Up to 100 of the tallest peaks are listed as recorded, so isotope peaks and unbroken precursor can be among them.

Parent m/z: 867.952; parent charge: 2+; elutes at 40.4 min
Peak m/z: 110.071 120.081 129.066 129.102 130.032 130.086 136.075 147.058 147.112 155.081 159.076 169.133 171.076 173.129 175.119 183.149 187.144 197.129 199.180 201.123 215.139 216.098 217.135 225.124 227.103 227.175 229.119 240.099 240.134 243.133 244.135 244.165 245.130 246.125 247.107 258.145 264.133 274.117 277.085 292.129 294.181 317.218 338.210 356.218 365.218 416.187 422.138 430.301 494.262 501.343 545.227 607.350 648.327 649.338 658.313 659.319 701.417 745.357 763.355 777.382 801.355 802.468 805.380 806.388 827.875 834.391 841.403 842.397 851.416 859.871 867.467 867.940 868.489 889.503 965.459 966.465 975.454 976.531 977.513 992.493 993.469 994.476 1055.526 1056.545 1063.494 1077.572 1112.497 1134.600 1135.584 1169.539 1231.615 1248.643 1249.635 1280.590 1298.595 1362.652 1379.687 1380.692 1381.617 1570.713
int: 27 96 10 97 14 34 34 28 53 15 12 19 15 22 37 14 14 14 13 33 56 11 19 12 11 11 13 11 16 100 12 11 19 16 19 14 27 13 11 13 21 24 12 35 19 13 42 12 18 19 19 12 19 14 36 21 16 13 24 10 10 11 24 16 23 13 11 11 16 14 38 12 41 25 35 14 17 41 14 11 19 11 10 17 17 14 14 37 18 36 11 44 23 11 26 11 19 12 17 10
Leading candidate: ELLMNGTSSTAEAIGLK, probability 99%
Elemental formula: C73H127N19O27S; Calculated mass: 1733.8870 Da; Matched intensity: 35%; From protein: Double-stranded RNA-binding protein Staufen homolog 2 (STAU2, Q9NUL3); Location: 467-483; Precursor neutral mass: 1733.889 Da; Order taken from the database: E1-L2, A11-E12, G15-L16
Fragment matches:
* 129.102 = y1-H2O
* 130.086 = y1-NH3
* 147.112 = y1
* 215.139 = a2
* 225.124 = b2-H2O
* 243.133 = b2
* 244.135 = b2 M+1
* 317.218 = y3
* 338.210 = b3-H2O
* 356.218 = b3
* 430.301 = y4
* 501.343 = y5
* 658.313 = b6
* 659.319 = b6 M+1
* 701.417 = y7
* 802.468 = y8
* 889.503 = y9
* 976.531 = y10
* 1077.572 = y11
* 1134.600 = y12
* 1231.615 = y13-NH3
* 1248.643 = y13
* 1362.652 = y14-NH3
* 1379.687 = y14
* 1380.692 = y14 M+1
Probable second peptide in the scan: QYM[+15.9949]EGFNDELEAFK, 2+, precursor 868.88. Ions: b2 292.129, y2 294.181, y3 365.218, y4 494.262, y7 851.416, y8 965.459, y10 1169.539, y11 1298.595

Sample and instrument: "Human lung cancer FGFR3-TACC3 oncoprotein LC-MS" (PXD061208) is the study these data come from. Origin (species): Homo sapiens. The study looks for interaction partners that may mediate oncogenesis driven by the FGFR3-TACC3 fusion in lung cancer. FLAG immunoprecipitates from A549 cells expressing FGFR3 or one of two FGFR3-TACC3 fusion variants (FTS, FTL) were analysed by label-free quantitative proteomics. RIPA lysis, anti-FLAG M2 bead immunoprecipitation, FASP trypsin digestion; nanoLC (C18, 60 min gradient) on Orbitrap Exploris 480 with FAIMS (-40/-60 V), DDA HCD, label-free. Recorded for this sample: strain: A549; material: cell lysate immunoprecipitate; genotype: FGFR3 overexpression; extract: anti-FLAG immunoprecipitation. The digest was prepared with trypsin. Instrument: Orbitrap Exploris 480; fragmentation: HCD.